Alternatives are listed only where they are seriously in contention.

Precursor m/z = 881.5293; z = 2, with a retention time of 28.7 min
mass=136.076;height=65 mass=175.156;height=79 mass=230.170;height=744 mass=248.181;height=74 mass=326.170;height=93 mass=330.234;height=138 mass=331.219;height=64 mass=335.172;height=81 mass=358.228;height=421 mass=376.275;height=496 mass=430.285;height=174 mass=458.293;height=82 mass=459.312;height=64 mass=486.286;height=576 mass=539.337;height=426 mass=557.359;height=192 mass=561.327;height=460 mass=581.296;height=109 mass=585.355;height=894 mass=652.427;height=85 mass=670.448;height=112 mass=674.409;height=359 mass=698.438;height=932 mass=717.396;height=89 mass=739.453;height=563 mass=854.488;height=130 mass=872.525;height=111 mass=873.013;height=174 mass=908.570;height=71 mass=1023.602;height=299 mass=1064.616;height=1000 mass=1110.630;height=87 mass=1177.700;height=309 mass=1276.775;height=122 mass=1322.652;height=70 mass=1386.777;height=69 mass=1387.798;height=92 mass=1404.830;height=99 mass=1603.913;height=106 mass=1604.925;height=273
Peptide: (+229.16)-QQVLPLDSIYK(+229.16)
Certainty: 99%
Lower-ranked matches: -
Molecular formula: C76[13C]8H138N16[15N]2O22 | Calculated monoisotopic mass: 1761.0442 Da | Error: -0.1 ppm | Share of listed intensity explained: 81% | Cleavages seen: 9 of 10 | Taxon: Gallus gallus | Residues the ladder does not order: P5-L6
Assignments: 136.076 [Imm-Y], 230.170 [cleaved tag], 326.170 [int(PLD)], 330.234 [a1], 358.228 [b1], 376.275 [y1], 458.293 [a2], 486.286 [b2], 539.337 [y2], 557.359 [a3], 585.355 [b3], 652.427 [y3], 670.448 [a4], 698.438 [b4], 739.453 [y4], 854.488 [y5], 872.525 [precursor-H2O++], 873.013 [precursor-NH3++], 908.570 [b6], 1023.602 [b7], 1064.616 [y7], 1110.630 [b8], 1177.700 [y8], 1276.775 [y9], 1386.777 [b10], 1387.798 [y10-NH3], 1404.830 [y10]

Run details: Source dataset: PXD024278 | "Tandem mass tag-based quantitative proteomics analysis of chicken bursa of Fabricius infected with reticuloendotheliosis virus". The biological material was derived from Gallus gallus. The sample: strain: specific-pathogen-free chicken; material: bursa of Fabricius; fraction: 8. Protein cleavage by trypsin. Acquired on Q Exactive Plus with HCD.